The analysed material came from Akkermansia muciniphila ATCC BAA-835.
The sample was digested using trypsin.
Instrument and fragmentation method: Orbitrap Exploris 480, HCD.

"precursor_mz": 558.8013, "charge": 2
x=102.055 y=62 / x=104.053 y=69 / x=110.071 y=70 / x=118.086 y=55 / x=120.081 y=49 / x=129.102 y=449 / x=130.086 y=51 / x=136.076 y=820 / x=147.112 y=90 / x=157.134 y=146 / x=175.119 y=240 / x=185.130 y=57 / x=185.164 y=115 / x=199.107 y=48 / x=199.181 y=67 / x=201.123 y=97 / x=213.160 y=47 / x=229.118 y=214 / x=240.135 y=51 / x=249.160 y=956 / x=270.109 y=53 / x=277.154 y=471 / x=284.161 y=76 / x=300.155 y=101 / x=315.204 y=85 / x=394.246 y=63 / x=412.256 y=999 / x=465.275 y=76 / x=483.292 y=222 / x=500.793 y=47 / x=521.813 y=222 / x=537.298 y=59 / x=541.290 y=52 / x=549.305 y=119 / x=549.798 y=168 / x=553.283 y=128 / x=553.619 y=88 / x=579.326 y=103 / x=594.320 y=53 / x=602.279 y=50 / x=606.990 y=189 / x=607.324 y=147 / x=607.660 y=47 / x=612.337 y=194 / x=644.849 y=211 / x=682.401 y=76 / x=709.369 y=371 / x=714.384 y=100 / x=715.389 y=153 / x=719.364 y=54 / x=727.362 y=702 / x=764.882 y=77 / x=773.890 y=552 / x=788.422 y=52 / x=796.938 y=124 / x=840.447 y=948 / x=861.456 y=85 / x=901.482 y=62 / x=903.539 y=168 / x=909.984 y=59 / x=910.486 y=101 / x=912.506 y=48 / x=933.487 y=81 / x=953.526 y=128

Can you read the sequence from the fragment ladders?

The precursor, m/z 558.8013 with charge state 2+, has neutral mass 1115.588 Da.

y ladder (C-terminus first), start = water + proton (19.018):
y1 147.112: +128.094 = K
y3 315.204: +168.092 = possibly A + P (order not shown)
y4 412.256: +97.052 = P
y5 483.292: +71.036 = A
y6 612.337: +129.045 = E
y7 727.362: +115.025 = D
y8 840.447: +113.085 = L/I
y9 953.526: +113.079 = L/I
Delta (MH+ - last y): 163.07 = Y

The steps fix YLLDEAP<168.092>K, where a mass stands for residues that they leave open. Mass does not tell L from I, so L stands for either.

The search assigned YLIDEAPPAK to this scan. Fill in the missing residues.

PA accounts for the 168.092 gap (calc. 168.090).
The peptide's calculated mass is 1115.586 Da.

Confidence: very high
Annotated peaks: 412.256 [y4]; 249.160 [a2]; 840.447 [y8]; 136.076 [imm Y]; 727.362 [y7]; 277.154 [b2]; 129.102 [y1-H2O]; 483.292 [y5]; 229.118 [int. ID]; 612.337 [y6]; 549.798 [p-H2O++]; 953.526 [y9]; 201.123 [y2-NH3]; 147.112 [y1]; 315.204 [y3]; 394.246 [y4-H2O]; 102.055 [imm E]; 594.320 [y6-H2O]; 130.086 [y1-NH3]